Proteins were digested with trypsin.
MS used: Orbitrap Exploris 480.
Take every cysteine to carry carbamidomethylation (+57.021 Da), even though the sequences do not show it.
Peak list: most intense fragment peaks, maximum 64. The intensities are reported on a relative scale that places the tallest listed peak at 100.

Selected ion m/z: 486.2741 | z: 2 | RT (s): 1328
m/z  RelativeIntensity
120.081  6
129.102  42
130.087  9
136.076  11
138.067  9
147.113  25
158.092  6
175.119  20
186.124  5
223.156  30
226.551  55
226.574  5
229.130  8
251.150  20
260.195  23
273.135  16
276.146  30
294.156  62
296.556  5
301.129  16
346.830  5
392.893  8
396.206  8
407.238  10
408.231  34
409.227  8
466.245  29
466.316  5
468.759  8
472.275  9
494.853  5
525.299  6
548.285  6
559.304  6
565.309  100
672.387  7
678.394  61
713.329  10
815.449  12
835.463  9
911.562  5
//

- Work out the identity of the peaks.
  175.119  y1 +R
409.227  y3 +YA
466.245  y4 +G
565.309  y5 +V
678.394  y6 +I
815.449  y7 +H
408.231  y7^2
294.156  b3 +GVH
407.238  b4 +I
158.092  y1-NH3
229.130  y2-NH3
548.285  y5-NH3
276.146  b3-H2O
129.102  a2
223.156  int HI-CO
251.150  int HI
136.076  imm Y

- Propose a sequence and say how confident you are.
  GVHIVGYAR
Probability correct: 0.99
Other contenders: none close

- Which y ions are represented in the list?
  y1, y3, y4, y5, y6 and y7.

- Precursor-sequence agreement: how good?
  The error is -1.2 ppm relative to the theoretical m/z of 486.2747.